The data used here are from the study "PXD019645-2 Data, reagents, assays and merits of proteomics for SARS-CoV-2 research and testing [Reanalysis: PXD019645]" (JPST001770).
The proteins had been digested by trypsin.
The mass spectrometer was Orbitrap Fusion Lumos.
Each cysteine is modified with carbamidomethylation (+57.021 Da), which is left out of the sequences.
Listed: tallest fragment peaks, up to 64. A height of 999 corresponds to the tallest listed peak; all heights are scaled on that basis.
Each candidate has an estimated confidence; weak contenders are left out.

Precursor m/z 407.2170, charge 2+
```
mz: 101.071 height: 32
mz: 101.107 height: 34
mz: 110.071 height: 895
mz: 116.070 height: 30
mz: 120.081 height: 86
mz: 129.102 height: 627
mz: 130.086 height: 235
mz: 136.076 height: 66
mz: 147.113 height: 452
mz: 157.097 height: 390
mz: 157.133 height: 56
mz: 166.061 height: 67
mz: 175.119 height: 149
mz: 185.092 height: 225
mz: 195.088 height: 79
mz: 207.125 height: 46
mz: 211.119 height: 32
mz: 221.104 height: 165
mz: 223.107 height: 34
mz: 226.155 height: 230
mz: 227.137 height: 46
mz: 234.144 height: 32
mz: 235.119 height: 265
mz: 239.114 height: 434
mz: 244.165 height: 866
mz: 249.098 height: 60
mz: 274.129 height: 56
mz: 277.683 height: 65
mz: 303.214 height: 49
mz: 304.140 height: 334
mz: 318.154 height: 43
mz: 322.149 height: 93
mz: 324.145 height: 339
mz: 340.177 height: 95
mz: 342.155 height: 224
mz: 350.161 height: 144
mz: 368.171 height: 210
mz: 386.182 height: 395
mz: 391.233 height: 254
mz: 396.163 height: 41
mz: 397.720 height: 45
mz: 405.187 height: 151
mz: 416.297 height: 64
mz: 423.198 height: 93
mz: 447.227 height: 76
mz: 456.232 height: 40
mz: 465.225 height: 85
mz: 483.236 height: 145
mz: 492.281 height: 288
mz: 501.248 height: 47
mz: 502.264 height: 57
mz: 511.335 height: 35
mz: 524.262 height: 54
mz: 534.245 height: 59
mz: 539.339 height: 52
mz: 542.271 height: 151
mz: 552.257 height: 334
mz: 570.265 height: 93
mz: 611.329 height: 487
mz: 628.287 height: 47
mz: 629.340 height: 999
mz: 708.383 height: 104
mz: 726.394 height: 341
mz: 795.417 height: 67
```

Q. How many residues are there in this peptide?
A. 7 residues long.

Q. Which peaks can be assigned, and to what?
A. 147.11 [y1+ +K] | 244.17 [y2+ +P] | 391.23 [y3+ +F] | 492.28 [y4+ +T] | 629.34 [y5+ +H] | 726.39 [y6+ +P] | 185.09 [b2+ +SP] | 322.15 [b3+ +H] | 423.20 [b4+ +T] | 570.27 [b5+ +F] | 129.10 [y1-H2O+] | 130.09 [y1-NH3+] | 226.16 [y2-H2O+] | 227.14 [y2-NH3+] | 611.33 [y5-H2O+] | 708.38 [y6-H2O+] | 304.14 [b3-H2O+] | 405.19 [b4-H2O+] | 552.26 [b5-H2O+] | 157.10 [a2+] | 542.27 [a5+] | 207.13 [int(PH-CO)] | 211.12 [int(HT-CO)] | 221.10 [int(HT-H2O)] | 235.12 [int(PH)] | 239.11 [int(HT)] | 368.17 [int(HTF-H2O)] | 386.18 [int(HTF)] | 483.24 [int(PHTF)] | 101.11 [Imm-K] | 110.07 [Imm-H] | 120.08 [Imm-F]

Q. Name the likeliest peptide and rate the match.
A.
- SPHTFPK (prob. 99%)